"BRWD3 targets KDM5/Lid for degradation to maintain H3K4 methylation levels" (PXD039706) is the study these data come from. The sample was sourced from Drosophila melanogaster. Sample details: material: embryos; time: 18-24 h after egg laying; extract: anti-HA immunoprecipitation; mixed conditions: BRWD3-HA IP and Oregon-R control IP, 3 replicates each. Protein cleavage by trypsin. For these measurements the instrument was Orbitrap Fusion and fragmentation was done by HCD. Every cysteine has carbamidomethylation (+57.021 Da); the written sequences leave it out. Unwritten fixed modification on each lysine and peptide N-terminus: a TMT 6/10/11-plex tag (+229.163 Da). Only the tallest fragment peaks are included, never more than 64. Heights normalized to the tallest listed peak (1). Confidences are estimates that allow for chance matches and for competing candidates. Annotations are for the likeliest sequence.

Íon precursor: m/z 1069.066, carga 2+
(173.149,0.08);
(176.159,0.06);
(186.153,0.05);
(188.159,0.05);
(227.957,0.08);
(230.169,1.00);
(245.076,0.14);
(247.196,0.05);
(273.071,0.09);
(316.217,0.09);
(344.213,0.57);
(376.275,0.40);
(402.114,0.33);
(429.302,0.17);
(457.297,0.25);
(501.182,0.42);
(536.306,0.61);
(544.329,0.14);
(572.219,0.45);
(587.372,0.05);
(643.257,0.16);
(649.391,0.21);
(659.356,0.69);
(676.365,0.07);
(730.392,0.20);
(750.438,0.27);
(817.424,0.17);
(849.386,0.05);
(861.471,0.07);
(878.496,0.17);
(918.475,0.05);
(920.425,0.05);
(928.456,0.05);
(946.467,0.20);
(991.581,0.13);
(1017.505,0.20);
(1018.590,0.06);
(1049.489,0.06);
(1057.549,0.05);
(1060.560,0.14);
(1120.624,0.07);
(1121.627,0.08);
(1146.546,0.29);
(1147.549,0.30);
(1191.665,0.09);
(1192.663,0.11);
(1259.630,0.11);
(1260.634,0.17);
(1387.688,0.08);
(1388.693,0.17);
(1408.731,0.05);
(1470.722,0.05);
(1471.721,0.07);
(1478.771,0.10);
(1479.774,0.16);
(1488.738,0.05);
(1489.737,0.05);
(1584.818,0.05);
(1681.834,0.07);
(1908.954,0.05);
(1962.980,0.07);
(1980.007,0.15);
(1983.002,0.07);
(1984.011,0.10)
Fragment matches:
376.275: y1 +K
536.306: y2 +C
649.391: y3 +I
750.438: y4 +T
878.496: y5 +Q
991.581: y6 +L
1120.624: y7 +E
1191.665: y8 +A
1478.771: y11 +ASE
344.213: b1 +N
457.297: b2 +L
544.329: b3 +S
659.356: b4 +D
730.392: b5 +A
817.424: b6 +S
946.467: b7 +E
1017.505: b8 +A
1146.546: b9 +E
1259.630: b10 +L
1387.688: b11 +Q
1488.738: b12 +T
861.471: y5-NH3
928.456: b7-H2O
1470.722: b12-H2O
1471.721: b12-NH3
316.217: a1
429.302: a2
918.475: a7
1060.560: precursor-NH3 2+
230.169: whole tag
1121.627: y7 M+1
1147.549: b9 M+1
1192.663: y8 M+1
1260.634: b10 M+1
1479.774: y11 M+1
1489.737: b12 M+1
Best hit: NLSDASEAELQTICK
Certainty: 99%
Share of listed intensity explained: 71%; Cleavages seen: 14 of 14; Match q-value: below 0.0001; From protein: Isoform 7 of Troponin I (wupA, P36188-8); Residues: 83-97; Taxon: Drosophila melanogaster